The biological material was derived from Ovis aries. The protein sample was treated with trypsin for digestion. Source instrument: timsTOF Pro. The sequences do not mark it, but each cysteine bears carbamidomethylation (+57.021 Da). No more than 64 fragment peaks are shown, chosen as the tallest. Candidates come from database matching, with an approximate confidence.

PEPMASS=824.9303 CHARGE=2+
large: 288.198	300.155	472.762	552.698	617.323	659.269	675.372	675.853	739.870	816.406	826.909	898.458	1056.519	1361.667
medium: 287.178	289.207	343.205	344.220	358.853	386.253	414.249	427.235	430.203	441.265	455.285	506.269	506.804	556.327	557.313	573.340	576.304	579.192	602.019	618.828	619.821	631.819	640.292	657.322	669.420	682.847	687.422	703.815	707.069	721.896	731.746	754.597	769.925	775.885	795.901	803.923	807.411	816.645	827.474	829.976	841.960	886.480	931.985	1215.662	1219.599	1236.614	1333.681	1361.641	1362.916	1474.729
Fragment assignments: y2 288.198; y4 573.340; y7²⁺ 472.762; y9 1236.614; y11²⁺ 739.870; b3 300.155; b5 576.304; b11 1361.667; b12 1474.729; y4-NH3 556.327; y8-NH3 1056.519; y9-NH3 1219.599; p-NH3²⁺ 816.406
Putative IDs: {"VAEIYEEELRELR": 0.99}
Modifications: none
Mass error: -0.5 ppm
Intensity explained: 25%
Bonds covered: 8 of 12
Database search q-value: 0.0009
Order not fixed by the main ion series: V1-A2, E7-L9, R10-E11